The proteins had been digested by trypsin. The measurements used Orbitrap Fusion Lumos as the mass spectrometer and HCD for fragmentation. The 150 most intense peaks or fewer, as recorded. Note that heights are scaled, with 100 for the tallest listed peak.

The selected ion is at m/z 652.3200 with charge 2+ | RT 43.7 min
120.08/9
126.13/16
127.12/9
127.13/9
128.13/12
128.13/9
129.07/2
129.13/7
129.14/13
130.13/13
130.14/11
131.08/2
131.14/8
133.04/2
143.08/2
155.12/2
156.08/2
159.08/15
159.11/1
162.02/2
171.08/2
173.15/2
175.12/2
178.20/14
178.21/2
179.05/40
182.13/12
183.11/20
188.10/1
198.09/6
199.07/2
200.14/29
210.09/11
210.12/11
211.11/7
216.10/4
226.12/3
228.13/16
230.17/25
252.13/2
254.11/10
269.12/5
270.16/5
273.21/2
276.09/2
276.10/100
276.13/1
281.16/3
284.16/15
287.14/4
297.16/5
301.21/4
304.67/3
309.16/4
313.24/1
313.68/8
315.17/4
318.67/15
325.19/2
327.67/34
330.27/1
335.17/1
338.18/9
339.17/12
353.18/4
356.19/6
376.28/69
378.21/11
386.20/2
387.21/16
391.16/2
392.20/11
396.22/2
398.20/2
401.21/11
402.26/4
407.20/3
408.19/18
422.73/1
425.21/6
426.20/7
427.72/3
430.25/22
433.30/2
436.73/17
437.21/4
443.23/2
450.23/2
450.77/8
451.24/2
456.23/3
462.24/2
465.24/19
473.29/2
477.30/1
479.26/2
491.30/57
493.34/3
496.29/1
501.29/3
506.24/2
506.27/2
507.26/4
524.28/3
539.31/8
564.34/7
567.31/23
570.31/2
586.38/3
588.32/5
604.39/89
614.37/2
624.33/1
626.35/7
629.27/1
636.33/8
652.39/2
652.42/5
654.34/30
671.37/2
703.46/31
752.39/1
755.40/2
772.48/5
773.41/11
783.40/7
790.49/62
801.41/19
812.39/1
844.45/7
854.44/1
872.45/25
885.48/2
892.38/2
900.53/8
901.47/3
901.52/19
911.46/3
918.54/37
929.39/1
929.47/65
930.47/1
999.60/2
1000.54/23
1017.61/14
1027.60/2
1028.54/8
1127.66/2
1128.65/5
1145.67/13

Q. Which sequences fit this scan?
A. {"(tmt)-AEHSFAGVPC(cam)": 0.99}

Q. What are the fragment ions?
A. {"120.08": "immonium F", "126.13": "reporter ion", "127.12": "reporter ion", "127.13": "reporter ion", "128.13": "reporter ion", "128.13": "reporter ion", "129.13": "reporter ion", "129.14": "reporter ion", "130.13": "reporter ion", "130.14": "reporter ion", "131.14": "reporter ion", "133.04": "immonium C(cam)", "179.05": "y1", "228.13": "int AGV", "230.17": "tag ion", "273.21": "a1", "276.10": "y2", "276.13": "int FAG", "301.21": "b1", "325.19": "int AGVP", "392.20": "b5-H2O(2+)", "401.21": "b5(2+)", "402.26": "a2", "427.72": "b6-H2O(2+)", "430.25": "b2", "436.73": "b6(2+)", "456.23": "b7-H2O(2+)", "465.24": "b7(2+)", "539.31": "a3", "567.31": "b3", "626.35": "a4", "636.33": "b4-H2O", "654.34": "b4", "773.41": "a5", "783.40": "b5-H2O", "801.41": "b5", "844.45": "a6", "854.44": "b6-H2O", "872.45": "b6", "901.47": "a7", "911.46": "b7-H2O", "929.47": "b7", "930.47": "b7 13C", "1000.54": "a8", "1028.54": "b8"}

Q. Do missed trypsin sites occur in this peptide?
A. No.

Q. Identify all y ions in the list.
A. y1 and y2.

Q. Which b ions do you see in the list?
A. b1, b2, b3, b4, b5, b6, b7 and b8.